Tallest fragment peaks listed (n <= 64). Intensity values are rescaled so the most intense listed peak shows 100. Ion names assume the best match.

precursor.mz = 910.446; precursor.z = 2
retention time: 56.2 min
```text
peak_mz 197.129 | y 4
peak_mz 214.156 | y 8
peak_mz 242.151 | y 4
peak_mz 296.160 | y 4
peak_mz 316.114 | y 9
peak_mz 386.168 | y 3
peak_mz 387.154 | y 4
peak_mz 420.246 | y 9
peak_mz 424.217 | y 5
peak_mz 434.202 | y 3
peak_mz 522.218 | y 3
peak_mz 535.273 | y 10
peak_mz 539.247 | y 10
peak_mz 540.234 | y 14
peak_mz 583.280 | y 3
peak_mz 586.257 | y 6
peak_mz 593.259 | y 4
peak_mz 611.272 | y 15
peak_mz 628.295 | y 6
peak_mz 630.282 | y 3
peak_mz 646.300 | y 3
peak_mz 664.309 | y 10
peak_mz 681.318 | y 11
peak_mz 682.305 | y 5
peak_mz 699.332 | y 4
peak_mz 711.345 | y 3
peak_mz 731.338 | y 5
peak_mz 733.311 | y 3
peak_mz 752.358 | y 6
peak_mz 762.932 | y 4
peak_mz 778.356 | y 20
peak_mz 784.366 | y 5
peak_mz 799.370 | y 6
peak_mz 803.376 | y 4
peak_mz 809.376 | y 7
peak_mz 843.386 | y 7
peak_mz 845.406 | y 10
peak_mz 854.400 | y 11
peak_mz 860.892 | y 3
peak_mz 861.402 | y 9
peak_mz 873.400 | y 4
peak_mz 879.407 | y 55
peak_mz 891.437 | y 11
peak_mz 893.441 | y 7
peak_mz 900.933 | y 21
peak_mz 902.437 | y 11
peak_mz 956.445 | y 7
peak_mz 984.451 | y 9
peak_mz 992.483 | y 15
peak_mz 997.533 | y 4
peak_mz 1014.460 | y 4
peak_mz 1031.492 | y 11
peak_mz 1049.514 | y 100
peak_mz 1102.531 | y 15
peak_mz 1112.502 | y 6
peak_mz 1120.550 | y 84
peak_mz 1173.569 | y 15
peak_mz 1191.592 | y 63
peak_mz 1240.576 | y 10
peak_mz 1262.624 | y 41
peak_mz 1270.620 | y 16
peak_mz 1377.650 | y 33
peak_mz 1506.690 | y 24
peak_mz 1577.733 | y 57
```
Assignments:
420.25 → y4
535.27 → y5
664.31 → y6
778.36 → y7
879.41 → y8
992.48 → y9
1049.51 → y10
1120.55 → y11
1191.59 → y12
1262.62 → y13
1377.65 → y14
1506.69 → y15
1577.73 → y16
242.15 → b2
628.30 → b6
699.33 → b7
646.30 → y6-H2O
861.40 → y8-H2O
1102.53 → y11-H2O
1173.57 → y12-H2O
296.16 → b3-NH3
424.22 → b4-H2O
539.25 → b5-H2O
540.23 → b5-NH3
611.27 → b6-NH3
681.32 → b7-H2O
682.31 → b7-NH3
752.36 → b8-H2O
809.38 → b9-H2O
214.16 → a2
900.93 → prec-H2O++
316.11 → int(AED)
387.15 → int(AEDA)
Best hit: QIAEDAAAGITNEDTATK at M+1
Certainty: 0.90
Modifications: none
Elemental formula: C74H123N21O32
Theoretical neutral mass: 1817.8643 Da
Explained intensity: 79%
Precursor neutral mass: 1818.877 Da (M+1 peak)

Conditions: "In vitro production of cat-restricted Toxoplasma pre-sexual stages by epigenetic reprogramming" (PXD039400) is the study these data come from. Species listed for the study: Homo sapiens and Toxoplasma gondii RH. Experimental condition: strain: RH AP2XII-1 mAID / AP2XI-2 mAID; material: infected human foreskin fibroblast cells; genotype: AP2XII-1 and AP2XI-2 conditional double knockdown (auxin-inducible degron); treatment: indole-3-acetic acid (AP2 depletion); time: 48 h; medium: DMEM with 10% fetal bovine serum. Digested with trypsin. These spectra were measured on Q Exactive HF.